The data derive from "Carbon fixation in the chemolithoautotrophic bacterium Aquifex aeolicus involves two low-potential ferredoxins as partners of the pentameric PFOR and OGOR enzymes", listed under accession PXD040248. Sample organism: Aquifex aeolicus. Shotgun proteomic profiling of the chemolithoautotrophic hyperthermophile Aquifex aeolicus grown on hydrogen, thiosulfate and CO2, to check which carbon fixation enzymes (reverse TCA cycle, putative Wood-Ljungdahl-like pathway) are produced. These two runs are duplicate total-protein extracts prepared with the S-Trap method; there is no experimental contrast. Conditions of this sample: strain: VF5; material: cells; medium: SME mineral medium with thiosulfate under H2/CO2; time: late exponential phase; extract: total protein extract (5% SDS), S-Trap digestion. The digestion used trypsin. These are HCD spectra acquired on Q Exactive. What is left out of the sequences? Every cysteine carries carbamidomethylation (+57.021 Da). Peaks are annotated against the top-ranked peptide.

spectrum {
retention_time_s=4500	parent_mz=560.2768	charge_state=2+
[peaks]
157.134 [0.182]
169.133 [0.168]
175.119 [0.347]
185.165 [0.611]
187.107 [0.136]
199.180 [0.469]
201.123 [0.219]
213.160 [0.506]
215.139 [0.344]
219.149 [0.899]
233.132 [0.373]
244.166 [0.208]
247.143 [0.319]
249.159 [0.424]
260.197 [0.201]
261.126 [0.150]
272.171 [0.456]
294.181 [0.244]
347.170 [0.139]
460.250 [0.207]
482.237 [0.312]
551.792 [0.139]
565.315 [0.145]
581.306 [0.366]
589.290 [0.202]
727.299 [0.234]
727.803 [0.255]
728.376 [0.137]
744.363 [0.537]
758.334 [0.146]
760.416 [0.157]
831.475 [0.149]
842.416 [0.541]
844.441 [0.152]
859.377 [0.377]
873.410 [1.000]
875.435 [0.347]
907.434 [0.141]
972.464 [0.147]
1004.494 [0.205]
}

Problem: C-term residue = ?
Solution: Arginine, i.e. R.

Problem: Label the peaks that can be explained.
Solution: {"175.119": "y1 +R", "482.237": "y4 +YSG", "581.306": "y5 +V", "744.363": "y6 +Y", "873.410": "y7 +E", "972.464": "y8 +V", "247.143": "b2 +FV", "219.149": "a2"}

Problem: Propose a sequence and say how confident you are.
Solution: FVEYVYSGR [almost certain]